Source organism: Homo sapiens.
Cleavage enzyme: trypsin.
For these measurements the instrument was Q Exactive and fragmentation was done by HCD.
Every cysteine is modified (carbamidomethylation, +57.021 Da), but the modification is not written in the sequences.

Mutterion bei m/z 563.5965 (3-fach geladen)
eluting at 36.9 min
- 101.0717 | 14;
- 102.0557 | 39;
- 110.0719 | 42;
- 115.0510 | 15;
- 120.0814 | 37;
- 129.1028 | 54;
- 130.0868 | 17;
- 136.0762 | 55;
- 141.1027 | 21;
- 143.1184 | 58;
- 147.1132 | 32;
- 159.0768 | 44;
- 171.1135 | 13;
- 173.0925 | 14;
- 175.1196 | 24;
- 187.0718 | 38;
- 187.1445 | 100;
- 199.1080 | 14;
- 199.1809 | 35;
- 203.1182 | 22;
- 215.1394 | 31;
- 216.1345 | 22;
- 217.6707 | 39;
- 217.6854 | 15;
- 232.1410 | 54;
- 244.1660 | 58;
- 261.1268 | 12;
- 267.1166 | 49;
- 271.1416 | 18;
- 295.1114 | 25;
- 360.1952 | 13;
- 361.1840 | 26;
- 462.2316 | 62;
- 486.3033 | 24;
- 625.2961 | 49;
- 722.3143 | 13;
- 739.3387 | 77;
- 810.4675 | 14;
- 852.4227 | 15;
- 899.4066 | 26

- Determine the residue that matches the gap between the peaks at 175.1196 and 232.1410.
  The interval measures 57.0214 and matches glycine (G), residue mass 57.0215.

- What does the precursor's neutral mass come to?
  With 1.00728 as the proton mass, (m/z − 1.00728) × 3 = 1687.768 Da.

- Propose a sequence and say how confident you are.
  M(ox)FNGEK(gg)INYTEGR 0.99

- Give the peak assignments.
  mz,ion
102.0557,imm(E)
120.0814,imm(F)
136.0762,imm(Y)
175.1196,y1
232.1410,y2
267.1166,a2
295.1114,b2
361.1840,y3
462.2316,y4
625.2961,y5
722.3143,y6-NH3
739.3387,y6
852.4227,y7

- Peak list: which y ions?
  y1, y2, y3, y4, y5, y6 and y7.

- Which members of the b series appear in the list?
  b2.

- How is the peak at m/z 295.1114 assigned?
  You are looking at b2 at m/z 295.1114, which corresponds to the first 2 residues (MF), charge 1+.

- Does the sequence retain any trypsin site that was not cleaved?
  The peptide contains none.